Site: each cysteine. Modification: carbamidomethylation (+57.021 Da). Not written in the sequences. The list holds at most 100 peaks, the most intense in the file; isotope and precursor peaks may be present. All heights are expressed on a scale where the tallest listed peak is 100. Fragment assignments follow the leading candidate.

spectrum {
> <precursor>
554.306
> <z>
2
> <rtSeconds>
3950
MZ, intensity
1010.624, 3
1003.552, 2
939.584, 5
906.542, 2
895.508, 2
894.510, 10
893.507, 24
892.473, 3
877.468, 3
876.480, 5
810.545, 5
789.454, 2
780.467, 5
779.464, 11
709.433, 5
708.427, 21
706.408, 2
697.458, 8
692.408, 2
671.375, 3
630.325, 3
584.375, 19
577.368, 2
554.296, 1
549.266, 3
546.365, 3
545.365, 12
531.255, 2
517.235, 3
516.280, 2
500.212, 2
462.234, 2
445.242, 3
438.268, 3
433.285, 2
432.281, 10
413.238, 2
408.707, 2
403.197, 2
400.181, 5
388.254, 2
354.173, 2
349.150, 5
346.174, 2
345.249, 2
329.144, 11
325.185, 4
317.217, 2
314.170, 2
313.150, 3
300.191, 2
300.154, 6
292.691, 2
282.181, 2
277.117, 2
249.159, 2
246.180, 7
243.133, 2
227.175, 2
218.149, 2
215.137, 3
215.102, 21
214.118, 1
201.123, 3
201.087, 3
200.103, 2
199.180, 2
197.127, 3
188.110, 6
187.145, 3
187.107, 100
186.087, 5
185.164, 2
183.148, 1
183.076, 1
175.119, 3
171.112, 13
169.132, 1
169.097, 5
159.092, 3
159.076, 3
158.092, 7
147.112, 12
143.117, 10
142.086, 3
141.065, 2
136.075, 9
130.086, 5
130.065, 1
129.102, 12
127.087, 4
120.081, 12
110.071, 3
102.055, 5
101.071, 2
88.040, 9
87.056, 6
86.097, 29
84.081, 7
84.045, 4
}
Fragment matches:
  84.081 K-NH3 immonium
  86.097 L/I immonium
  87.056 N immonium
  88.040 a1+
  129.102 y1-H2O+
  130.086 y1-NH3+
  136.075 Y immonium
  147.112 y1+
  158.092 internal-NA-CO
  186.087 internal-NA
  187.107 a2+
  188.110 a2+ isotope
  201.123 internal-LS
  214.118 internal-VN
  215.102 b2+
  246.180 y2+
  282.181 internal-LSV-H2O
  300.191 internal-LSV
  329.144 b3+
  345.249 y3+
  349.150 internal-NAY
  400.181 b4+
  432.281 y4+
  433.285 y4+ isotope
  462.234 internal-NAYL
  545.365 y5+
  546.365 y5+ isotope
  708.427 y6+
  709.433 y6+ isotope
  779.464 y7+
  780.467 y7+ isotope
  876.480 y8-NH3+
  893.507 y8+
  894.510 y8+ isotope
  895.508 y8+ 2nd isotope
First choice: DVNAYLSVVK, probability 99%
Backbone bonds with an ion: 8 of 9; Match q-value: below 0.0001; Protein: Dolichyl-diphosphooligosaccharide--protein glycosyltransferase subunit 1 (100116460, A0A7M7J4Z7); Residues: 503-512; Organism: Nasonia vitripennis

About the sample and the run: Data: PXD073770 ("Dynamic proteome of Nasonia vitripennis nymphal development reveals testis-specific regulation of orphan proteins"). The sample was obtained from Nasonia vitripennis. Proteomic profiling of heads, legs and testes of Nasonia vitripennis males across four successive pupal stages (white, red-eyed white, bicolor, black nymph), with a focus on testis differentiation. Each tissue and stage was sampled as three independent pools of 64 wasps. Proteins were cut into peptides with trypsin. The measurements were made on Q Exactive HF.